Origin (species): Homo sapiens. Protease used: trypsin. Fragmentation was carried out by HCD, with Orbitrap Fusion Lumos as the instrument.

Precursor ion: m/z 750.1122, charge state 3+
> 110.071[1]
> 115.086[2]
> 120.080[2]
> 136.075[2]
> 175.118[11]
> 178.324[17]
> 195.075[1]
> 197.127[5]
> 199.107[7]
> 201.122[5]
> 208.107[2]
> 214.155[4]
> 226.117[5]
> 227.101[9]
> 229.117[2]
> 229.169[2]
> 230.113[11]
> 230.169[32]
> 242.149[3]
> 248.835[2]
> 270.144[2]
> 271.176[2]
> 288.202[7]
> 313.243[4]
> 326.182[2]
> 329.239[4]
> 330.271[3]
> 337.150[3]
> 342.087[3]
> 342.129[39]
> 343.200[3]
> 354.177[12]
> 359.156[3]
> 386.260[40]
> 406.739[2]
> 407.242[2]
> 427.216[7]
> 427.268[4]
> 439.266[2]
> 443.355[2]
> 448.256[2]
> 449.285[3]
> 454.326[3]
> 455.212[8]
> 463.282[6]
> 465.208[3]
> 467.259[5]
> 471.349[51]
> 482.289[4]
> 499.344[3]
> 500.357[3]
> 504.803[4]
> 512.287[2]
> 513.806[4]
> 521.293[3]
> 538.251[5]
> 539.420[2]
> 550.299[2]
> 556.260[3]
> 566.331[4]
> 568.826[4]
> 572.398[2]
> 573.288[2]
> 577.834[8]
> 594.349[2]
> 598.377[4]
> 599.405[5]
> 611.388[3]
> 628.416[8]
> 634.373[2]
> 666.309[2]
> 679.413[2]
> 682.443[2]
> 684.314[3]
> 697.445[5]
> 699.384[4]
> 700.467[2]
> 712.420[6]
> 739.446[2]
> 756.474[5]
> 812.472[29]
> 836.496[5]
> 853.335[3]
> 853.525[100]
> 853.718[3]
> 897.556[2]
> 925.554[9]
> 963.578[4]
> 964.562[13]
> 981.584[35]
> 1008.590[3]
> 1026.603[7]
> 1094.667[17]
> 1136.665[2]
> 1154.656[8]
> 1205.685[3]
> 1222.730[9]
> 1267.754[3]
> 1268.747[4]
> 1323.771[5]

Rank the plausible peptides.
LK(+229.16)PEDITQIQPQQLVLR
Posterior probability: 99%

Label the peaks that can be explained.
* 175.118 = y1
* 288.202 = y2
* 500.357 = y4
* 628.416 = y5
* 756.474 = y6
* 853.525 = y7
* 427.268 = y7^2+
* 981.584 = y8
* 1094.667 = y9
* 1222.730 = y10
* 1323.771 = y11
* 712.420 = y16^3+
* 471.349 = b2
* 697.445 = b4
* 812.472 = b5
* 406.739 = b5^2+
* 925.554 = b6
* 463.282 = b6^2+
* 1026.603 = b7
* 513.806 = b7^2+
* 1154.656 = b8
* 577.834 = b8^2+
* 1267.754 = b9
* 634.373 = b9^2+
* 271.176 = y2-NH3
* 611.388 = y5-NH3
* 739.446 = y6-NH3
* 836.496 = y7-NH3
* 964.562 = y8-NH3
* 1205.685 = y10-NH3
* 454.326 = b2-NH3
* 1008.590 = b7-H2O
* 504.803 = b7-H2O^2+
* 568.826 = b8-H2O^2+
* 443.355 = a2
* 897.556 = a6
* 199.107 = int(PE-CO)
* 201.122 = int(DI-CO)
* 214.155 = int(QI-CO)
* 226.117 = int(QP)
* 227.101 = int(PE)
* 229.117 = int(DI)
* 230.113 = int(TQ)
* 242.149 = int(QI)
* 342.129 = int(PED)
* 343.200 = int(ITQ)
* 354.177 = int(QPQ)
* 455.212 = int(PEDI)
* 467.259 = int(QIQP)
* 556.260 = int(PEDIT)
* 566.331 = int(PQQLV)
* 679.413 = int(PQQLVL)
* 699.384 = int(K(+229.16)PED)
* 230.169 = whole tag
* 407.242 = b5^2+ M+1
* 1268.747 = b9 M+1